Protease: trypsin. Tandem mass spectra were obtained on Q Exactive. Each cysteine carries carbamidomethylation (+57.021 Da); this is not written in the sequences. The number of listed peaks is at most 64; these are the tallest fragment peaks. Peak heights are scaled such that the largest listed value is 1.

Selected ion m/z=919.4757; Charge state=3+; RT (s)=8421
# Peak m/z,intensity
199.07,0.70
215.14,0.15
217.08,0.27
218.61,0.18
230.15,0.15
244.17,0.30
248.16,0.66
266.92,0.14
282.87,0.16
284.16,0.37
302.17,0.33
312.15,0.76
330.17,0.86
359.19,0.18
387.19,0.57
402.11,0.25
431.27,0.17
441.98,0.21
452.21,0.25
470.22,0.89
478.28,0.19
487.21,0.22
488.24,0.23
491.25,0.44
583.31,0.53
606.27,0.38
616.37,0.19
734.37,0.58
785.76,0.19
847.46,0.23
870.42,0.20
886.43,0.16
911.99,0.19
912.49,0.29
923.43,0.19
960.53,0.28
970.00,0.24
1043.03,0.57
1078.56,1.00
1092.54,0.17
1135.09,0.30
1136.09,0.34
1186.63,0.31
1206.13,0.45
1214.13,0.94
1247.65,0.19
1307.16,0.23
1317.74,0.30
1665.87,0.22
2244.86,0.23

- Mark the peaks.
  248.16 -> y2 +TK, 491.25 -> y4 +QD, 606.27 -> y5 +D, 734.37 -> y6 +K, 960.53 -> y8 +II, 1317.74 -> y11 +PFI, 911.99 -> y15 2+, 1043.03 -> y17 2+ +FD, 1078.56 -> y18 2+ +A, 1135.09 -> y19 2+ +L, 1214.13 -> y21 2+ +GT, 217.08 -> b2 +[+42.0106]-SS, 330.17 -> b3 +L, 387.19 -> b4 +G, 488.24 -> b5 +T, 230.15 -> y2-H2O, 199.07 -> b2-H2O, 312.15 -> b3-H2O, 470.22 -> b5-H2O, 583.31 -> b6-H2O, 302.17 -> a3, 359.19 -> a4, 215.14 -> internal TL, 487.21 -> internal KDQD, 912.49 -> y15 2+ iso1

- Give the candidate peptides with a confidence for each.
  [+42.0106]-SSLGTLAFDEYGRPFIIIKDQDTK, near certain

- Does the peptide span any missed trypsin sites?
  The missed-cleavage count is 1, with no cut after K19.

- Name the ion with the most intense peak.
  At m/z 1078.56 the ion is y18 2+, which denotes the last 18 residues (AFDEYGRPFIIIKDQDTK), charge 2+.

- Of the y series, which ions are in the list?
  y2, y4, y5, y6, y8, y11, y15, y17, y18, y19 and y21.

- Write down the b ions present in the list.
  b2, b3, b4 and b5.